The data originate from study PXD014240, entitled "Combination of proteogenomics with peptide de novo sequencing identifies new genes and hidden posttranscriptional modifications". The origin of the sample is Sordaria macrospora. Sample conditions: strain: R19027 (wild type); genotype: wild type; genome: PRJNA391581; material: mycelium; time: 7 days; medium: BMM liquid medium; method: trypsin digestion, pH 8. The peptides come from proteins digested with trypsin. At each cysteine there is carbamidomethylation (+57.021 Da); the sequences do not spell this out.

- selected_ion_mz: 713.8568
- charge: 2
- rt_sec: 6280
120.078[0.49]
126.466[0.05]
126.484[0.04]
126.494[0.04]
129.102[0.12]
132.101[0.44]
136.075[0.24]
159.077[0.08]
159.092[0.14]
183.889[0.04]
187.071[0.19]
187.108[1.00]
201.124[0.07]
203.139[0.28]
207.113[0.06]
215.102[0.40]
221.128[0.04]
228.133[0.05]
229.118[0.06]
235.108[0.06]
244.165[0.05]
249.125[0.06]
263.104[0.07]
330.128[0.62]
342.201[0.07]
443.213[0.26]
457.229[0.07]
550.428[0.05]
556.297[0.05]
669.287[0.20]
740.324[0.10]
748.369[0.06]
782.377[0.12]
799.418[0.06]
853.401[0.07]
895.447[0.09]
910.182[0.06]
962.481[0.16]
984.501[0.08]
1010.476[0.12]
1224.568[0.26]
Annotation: y1 132.101, immonium Y 136.075, internal DA-CO 159.077, internal DA 187.071, a2 187.108, internal DL-CO 201.124, y2 203.139, b2 215.102, internal DL 229.118, internal FD-CO 235.108, internal FD 263.104, b3 330.128, internal DLL 342.201, b4 443.213, b5 556.297, b7 799.418, y7-H2O 853.401, b8 962.481, y8 984.501, b10 1224.568
Candidate sequences:
#1 DVDLLKDYFDAL (confidence 0.99)
Modifications: none; Formula: C66H99N13O22; Precursor error: -2.6 ppm; Matched intensity: 69%; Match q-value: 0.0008; Protein: Phosphoribosylformylglycinamidine synthase (SMACR_03769, A0A8S8ZIR4); Residues: 901-912; Species: Sordaria macrospora